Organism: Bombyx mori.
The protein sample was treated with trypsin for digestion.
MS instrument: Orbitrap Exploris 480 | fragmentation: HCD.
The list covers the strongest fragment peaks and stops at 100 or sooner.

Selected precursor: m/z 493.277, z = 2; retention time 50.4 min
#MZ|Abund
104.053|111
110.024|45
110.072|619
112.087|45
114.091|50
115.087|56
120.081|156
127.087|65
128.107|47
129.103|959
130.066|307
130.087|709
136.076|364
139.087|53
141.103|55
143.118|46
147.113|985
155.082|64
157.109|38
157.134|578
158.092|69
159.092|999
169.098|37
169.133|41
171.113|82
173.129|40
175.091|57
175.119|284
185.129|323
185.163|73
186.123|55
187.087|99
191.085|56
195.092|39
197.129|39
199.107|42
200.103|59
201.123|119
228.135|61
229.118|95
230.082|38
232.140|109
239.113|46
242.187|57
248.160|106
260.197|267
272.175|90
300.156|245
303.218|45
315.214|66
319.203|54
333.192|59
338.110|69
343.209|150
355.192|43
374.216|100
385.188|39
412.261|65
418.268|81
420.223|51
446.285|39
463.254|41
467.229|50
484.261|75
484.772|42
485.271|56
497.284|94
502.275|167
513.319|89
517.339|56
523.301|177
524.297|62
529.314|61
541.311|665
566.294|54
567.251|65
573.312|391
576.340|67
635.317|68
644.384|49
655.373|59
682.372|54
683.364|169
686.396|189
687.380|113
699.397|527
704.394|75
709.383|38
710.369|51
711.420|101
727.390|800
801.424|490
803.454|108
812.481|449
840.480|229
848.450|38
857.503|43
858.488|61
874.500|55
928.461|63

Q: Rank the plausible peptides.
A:
1. ALDLAQAGAR, probability 0.99

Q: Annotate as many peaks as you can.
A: 112.09 immonium R-NH3, 157.11 y1-H2O, 157.13 a2, 158.09 y1-NH3, 175.12 y1, 185.13 b2, 300.16 b3, 374.22 y4, 502.28 y5, 573.31 y6, 686.40 y7, 801.42 y8
Likely interfering peptide: HTDLVSWK [z=2] - 147.11 y1, 239.11 b2, 333.19 y2, 420.22 y3, 467.23 b4, 566.29 b5, 848.45 y7